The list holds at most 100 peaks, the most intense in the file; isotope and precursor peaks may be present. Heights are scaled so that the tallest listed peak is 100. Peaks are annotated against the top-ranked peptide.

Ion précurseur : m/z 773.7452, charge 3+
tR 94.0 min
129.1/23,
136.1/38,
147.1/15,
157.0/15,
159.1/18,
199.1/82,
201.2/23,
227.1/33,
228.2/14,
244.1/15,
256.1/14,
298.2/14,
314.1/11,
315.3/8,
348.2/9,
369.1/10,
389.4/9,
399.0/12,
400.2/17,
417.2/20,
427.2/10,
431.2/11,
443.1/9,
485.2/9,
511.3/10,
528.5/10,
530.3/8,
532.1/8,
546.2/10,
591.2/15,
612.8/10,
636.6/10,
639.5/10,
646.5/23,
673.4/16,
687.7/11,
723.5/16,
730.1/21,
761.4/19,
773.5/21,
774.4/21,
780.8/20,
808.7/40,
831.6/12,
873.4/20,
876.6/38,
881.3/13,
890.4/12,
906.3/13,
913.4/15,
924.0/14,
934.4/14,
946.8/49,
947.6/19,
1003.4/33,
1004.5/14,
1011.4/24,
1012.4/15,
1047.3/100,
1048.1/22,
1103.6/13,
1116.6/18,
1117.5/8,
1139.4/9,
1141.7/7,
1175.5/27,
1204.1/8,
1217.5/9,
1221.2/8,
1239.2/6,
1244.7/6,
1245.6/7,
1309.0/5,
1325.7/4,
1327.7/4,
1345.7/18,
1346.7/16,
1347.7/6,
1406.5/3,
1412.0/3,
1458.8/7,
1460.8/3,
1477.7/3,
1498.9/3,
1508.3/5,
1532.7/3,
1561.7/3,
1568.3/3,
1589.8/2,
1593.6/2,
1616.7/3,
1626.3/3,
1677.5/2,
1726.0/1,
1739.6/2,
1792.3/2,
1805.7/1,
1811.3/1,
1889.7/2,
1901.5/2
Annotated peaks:
- 147.1: y_1
- 431.2: y_3
- 646.5: y_5
- 761.4: y_6
- 890.4: y_7
- 1003.4: y_8
- 1116.6: y_9
- 1244.7: y_10
- 1345.7: y_11
- 673.4: y_11 2+
- 1458.8: y_12
- 730.1: y_12 2+
- 780.8: y_13 2+
- 1616.7: y_14
- 808.7: y_14 2+
- 946.8: y_16 2+
- 1011.4: y_17 2+
- 1047.3: y_18 2+
- 1103.6: y_19 2+
- 227.1: b_2
- 298.2: b_3
- 427.2: b_4
- 881.3: b_16 2+
- 129.1: y_1-H2O
- 1327.7: y_11-H2O
- 199.1: a_2
- 546.2: a_5
- 873.4: y_15 2+ or y_7-NH3
- 1004.5: y_8 13C
- 1117.5: y_9 13C
- 1346.7: y_11 13C
Peptide call: IIAEFEGTITQILEDSQRQK
Conf.: very high
Modifications: none | Chemical formula: C101H167N27O35 | Precursor mass error: +0.9 ppm | Share of listed intensity explained: 50% | Bond coverage: 17 of 19 | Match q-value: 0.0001

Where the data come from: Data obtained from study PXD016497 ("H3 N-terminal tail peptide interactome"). The analysed material came from Xenopus laevis. Recorded for this sample: material: egg extract; extract: biotinylated H3.3 N-terminal tail peptide pull-down, streptavidin beads. Peptides were generated by digestion with trypsin. The instrument in this experiment was Orbitrap Fusion; ions were fragmented by HCD. Fragment masses are of low resolution, good to about 0.5 m/z.